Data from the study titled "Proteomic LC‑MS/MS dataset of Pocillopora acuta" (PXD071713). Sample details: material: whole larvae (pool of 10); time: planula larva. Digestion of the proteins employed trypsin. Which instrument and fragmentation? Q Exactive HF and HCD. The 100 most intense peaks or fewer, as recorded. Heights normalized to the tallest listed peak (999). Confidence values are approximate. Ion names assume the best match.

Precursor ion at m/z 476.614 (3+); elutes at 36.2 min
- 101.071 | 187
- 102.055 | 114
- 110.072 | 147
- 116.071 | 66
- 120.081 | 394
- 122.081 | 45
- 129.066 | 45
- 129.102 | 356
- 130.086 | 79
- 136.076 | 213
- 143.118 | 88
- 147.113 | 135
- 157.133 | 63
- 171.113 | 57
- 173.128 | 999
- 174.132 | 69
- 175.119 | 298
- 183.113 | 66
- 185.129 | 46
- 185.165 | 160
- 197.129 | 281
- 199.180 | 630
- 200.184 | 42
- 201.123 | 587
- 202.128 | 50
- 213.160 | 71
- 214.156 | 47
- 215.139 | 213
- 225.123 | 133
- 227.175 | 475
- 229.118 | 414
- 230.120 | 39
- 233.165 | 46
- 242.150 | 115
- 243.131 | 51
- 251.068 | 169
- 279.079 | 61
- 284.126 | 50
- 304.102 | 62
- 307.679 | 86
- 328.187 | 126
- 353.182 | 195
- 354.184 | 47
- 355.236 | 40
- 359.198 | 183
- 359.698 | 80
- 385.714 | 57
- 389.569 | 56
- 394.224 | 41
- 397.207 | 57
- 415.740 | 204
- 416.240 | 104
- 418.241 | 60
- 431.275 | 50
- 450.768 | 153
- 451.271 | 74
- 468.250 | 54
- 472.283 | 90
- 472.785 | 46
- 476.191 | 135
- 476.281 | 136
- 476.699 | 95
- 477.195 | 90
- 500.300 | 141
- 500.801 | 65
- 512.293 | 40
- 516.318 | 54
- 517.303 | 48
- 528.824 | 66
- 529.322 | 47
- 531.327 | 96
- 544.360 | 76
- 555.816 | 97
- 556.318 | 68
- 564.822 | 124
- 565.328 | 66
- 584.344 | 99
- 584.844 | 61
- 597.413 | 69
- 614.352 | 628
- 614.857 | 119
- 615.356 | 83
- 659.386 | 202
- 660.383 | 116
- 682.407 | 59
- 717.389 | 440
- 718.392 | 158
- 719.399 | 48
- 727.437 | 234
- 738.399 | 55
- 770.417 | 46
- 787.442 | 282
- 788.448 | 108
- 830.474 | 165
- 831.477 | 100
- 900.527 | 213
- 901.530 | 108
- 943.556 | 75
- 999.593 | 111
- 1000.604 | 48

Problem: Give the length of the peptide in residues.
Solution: The peptide is 12 residues long.

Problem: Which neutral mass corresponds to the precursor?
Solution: M = (m/z − 1.00728) × 3 = 1426.820 Da.

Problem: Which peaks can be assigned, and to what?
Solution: 175.119 = y1, 431.275 = y3, 544.360 = y4, 659.386 = y5, 787.442 = y6, 394.224 = y6++, 900.527 = y7, 450.768 = y7++, 999.593 = y8, 500.300 = y8++, 564.822 = y9++, 614.352 = y10++, 201.123 = b2, 770.417 = y6-NH3, 385.714 = y6-NH3++, 555.816 = y9-H2O++, 183.113 = b2-H2O, 173.128 = a2, 328.187 = int. VEV, 101.071 = immonium Q, 102.055 = immonium E, 174.132 = a2 isotope, 202.128 = b2 isotope, 451.271 = y7++ isotope, 500.801 = y8++ isotope, 556.318 = y9-H2O++ isotope, 565.328 = y9++ isotope, 614.857 = y10++ isotope, 615.356 = y10++ 2nd isotope, 660.383 = y5 isotope, 788.448 = y6 isotope, 901.530 = y7 isotope, 1000.604 = y8 isotope

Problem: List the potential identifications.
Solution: SIVEVLQDIQKR - 0.99
Probably co-isolated: ELQLLIGELKDR, 3+, precursor 476.28. Ions: 418.241 = y3, 531.327 = y4, 717.389 = y6, 830.474 = y7, 943.556 = y8